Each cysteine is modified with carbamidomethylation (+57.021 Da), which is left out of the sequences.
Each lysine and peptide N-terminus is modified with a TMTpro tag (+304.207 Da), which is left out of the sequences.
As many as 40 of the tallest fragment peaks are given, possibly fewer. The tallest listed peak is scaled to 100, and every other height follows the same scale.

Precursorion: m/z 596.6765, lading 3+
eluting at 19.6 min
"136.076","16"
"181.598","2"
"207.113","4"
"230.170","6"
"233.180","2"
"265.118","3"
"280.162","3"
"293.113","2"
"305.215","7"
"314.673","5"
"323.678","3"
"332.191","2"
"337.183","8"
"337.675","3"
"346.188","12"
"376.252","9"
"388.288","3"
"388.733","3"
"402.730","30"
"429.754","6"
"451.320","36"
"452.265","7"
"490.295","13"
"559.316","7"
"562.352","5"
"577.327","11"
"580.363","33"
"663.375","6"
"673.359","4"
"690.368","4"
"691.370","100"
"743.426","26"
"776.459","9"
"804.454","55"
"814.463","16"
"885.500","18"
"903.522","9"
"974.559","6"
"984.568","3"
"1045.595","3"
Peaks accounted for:
136.076 immonium Y
265.118 internal YE-CO
293.113 internal YE
305.215 tag ion
376.252 b(1)
451.320 y(1)
490.295 b(2)
559.316 b(3)-H2O
562.352 y(2)-H2O
577.327 b(3)
580.363 y(2)
663.375 a(4)
673.359 b(4)-H2O
691.370 b(4)
743.426 y(3)
776.459 a(5)
804.454 b(5)
814.463 y(4)
885.500 y(5)
903.522 b(6)
974.559 b(7)
984.568 y(6)
1045.595 b(8)
Candidate: ANSNLVAAYEK
Confidence in the match: 99%
Other candidates: -
Modifications: only the fixed ones; Precursor error: +0.1 ppm; Cleavages seen: 10 of 10; Protein match: Mutated in colorectal cancers (Mcc, E9PWI3); Taxon: Mus musculus; Precursor neutral mass: 1787.008 Da

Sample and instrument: This one is from Mus musculus. The enzyme used for digestion was trypsin. Acquisition details: instrument Orbitrap Eclipse, fragmentation HCD.